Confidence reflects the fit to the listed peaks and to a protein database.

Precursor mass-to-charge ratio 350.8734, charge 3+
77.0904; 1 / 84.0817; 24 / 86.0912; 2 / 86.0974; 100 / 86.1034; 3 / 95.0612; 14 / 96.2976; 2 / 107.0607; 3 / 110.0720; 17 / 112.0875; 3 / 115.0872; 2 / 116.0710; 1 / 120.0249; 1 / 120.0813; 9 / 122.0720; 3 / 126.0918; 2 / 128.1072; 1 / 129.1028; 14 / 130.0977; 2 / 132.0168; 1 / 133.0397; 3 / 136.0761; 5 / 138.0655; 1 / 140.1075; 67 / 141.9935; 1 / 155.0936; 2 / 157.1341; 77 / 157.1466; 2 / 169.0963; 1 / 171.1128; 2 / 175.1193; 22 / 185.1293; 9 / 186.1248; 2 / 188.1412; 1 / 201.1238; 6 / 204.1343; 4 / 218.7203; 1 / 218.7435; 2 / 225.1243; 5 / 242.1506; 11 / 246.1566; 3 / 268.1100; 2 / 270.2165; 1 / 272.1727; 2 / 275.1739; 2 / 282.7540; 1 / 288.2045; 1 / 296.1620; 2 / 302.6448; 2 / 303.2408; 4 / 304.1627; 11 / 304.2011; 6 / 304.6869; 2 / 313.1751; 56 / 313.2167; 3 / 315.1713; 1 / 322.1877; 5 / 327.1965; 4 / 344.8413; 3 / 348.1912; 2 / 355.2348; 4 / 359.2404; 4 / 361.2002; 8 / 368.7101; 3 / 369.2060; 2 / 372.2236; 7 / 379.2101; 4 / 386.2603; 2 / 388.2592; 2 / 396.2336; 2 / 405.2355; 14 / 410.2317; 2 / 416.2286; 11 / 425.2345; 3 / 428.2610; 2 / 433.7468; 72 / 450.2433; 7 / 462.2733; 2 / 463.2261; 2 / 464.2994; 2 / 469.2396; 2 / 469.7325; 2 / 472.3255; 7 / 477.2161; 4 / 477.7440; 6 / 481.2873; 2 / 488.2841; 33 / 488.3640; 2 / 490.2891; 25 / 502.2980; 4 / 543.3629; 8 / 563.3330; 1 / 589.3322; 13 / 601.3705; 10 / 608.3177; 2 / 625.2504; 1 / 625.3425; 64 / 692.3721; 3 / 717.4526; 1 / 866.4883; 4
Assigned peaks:
imm(L/I)	86.10
imm(H)	110.07
imm(R-NH3)	112.09
a2	157.13
int(LG)	171.11
y1	175.12
b2	185.13
b3	242.15
y2	304.16
y4^2	313.18
int(K[Propionyl]H)	322.19
y7^3	327.20
int(LGK[Propionyl])	355.23
int(GK[Propionyl]H)	379.21
y5-H2O^2	396.23
y5^2	405.24
y6-NH3^2	425.23
y6^2	433.75
y7-H2O^2	481.29
y3	488.28
y7^2	490.29
b5	563.33
y4-NH3	608.32
y4	625.34
y6	866.49
Match: ALGK[Propionyl]HK[Propionyl]ER 90%
PTMs: propionylation on K4 and propionylation on K6; Theoretical neutral mass: 1049.5982 Da; Error: +0.2 ppm; Intensity explained: 62%; Backbone bonds with an ion: 7 of 7; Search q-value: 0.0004

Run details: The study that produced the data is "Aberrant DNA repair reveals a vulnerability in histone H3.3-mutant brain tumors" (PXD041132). Sample origin: Homo sapiens. Proteins were proteolysed with trypsin. Mass spectrometer Q Exactive HF, fragmentation HCD.